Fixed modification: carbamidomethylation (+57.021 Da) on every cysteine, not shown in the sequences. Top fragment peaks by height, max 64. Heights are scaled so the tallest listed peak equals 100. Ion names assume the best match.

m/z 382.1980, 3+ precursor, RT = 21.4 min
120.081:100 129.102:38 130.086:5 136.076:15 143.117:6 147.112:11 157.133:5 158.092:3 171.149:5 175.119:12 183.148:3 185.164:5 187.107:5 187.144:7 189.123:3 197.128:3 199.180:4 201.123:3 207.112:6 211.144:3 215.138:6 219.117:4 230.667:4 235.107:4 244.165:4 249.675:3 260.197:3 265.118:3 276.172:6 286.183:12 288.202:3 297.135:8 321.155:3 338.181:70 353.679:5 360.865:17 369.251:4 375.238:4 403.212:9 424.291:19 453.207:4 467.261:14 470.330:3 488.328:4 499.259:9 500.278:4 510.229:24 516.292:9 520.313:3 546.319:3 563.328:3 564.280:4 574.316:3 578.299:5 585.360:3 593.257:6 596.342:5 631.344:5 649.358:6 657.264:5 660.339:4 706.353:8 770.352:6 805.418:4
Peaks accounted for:
175.119: y1
338.181: y2
453.207: y3
510.229: y4
657.264: y5
770.352: y6
499.259: y8 2+
276.172: b2
375.238: b3
158.092: y1-NH3
321.155: y2-NH3
706.353: y6-CH4SO
805.418: y7-CH4SO
467.261: y8-CH4SO 2+
360.865: precursor-CH4SO 3+
120.081: Imm-F
136.076: Imm-Y
Candidate: FKVLM(+15.99)GDYR
Match confidence: very strong, 99%
Theoretical neutral mass: 1143.5747 Da
Error: -2.2 ppm
Explained intensity: 52%
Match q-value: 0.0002
Neutral mass: 1143.572 Da
Order taken from the database: none

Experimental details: The proteins underwent trypsin digestion. Peptide fragmentation: HCD.